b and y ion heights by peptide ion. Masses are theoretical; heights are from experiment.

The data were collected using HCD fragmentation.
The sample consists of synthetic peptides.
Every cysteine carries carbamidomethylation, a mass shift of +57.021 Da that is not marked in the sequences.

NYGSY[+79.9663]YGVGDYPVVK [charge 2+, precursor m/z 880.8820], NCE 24
147.113 140 y1
246.181 240 y2
278.114 659 b2
335.135 170 b3
442.302 689 y4
605.366 280 y5
665.197 170 b5
720.393 170 y6
742.329 599 y13²⁺
777.414 999 y7
823.861 480 y14²⁺
933.504 929 y9
984.350 190 b8
1096.567 819 y10
1426.629 250 y12
1483.651 879 y13

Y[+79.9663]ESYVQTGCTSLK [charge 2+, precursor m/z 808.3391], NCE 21
147.113 100 y1
347.229 50 y3
373.080 390 b2
448.277 40 y4
460.112 160 b3
608.307 30 y5
622.303 190 y11²⁺
623.175 180 b4
665.329 300 y6
722.243 460 b5
766.376 509 y7
850.302 150 b6
894.435 999 y8
951.350 50 b7
993.503 599 y9
1156.567 220 y10
1243.599 340 y11
1469.565 40 b12

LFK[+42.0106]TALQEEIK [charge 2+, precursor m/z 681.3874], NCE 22
147.113 150 y1
260.197 100 y2
261.160 240 b2
389.239 60 y3
431.265 789 b3
518.282 140 y4
532.313 190 b4
551.311 999 y9²⁺
603.350 120 b5
624.845 430 y10²⁺
646.341 200 y5
716.434 110 b6
759.425 260 y6
830.462 370 y7
844.493 60 b7
931.509 869 y8
973.535 30 b8
1101.615 400 y9
1215.662 90 b10
1248.683 10 y10

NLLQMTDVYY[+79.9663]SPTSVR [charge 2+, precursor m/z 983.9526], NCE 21
228.134 220 b2
341.218 310 b3
469.277 230 b4
559.320 250 y5
600.317 300 b5
646.352 539 y6
701.365 110 b6
813.847 240 y13²⁺
816.392 180 b7
870.389 330 y14²⁺
889.382 500 y7
915.460 300 b8
1052.445 999 y8
1078.524 210 b9
1151.513 290 y9
1266.540 350 y10
1321.553 230 b10
1367.588 470 y11
1408.585 80 b11
1498.628 450 y12

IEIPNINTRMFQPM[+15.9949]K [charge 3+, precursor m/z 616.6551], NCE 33
147.113 50 y1
243.134 999 b2
294.148 30 y2
356.218 30 b3
391.201 350 y3
519.260 10 y4
584.784 20 y9²⁺
641.326 50 y10²⁺
698.347 100 y11²⁺
746.874 679 y12²⁺
803.416 150 y13²⁺
867.937 40 y14²⁺
1054.517 10 y8
1168.560 30 y9
1281.644 10 y10
1395.687 10 y11

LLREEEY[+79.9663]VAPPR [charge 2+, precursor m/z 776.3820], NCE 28
175.119 210 y1
272.172 190 y2
369.224 969 y3
383.277 180 b3
440.262 160 y4
512.319 100 b4
641.362 160 b5
663.298 290 y10²⁺
719.840 60 y11²⁺
770.404 220 b6
782.360 80 y6
911.402 150 y7
1013.434 60 b7
1040.445 60 y8
1112.502 220 b8
1169.487 170 y9
1183.539 999 b9

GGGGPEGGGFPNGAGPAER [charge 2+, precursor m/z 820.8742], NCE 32
172.072 20 b3
175.119 200 y1
229.093 50 b4
304.162 30 y2
326.146 30 b5
434.717 10 y9²⁺
472.251 80 y4
529.273 220 y5
569.231 20 b8
600.310 60 y6
626.253 30 b9
657.331 130 y7
706.831 110 y15²⁺
735.342 20 y16²⁺
771.374 60 y8
773.321 50 b10
868.427 999 y9
1015.496 120 y10
1072.517 170 y11
1129.538 220 y12
1186.560 370 y13
1315.603 60 y14
1412.655 30 y15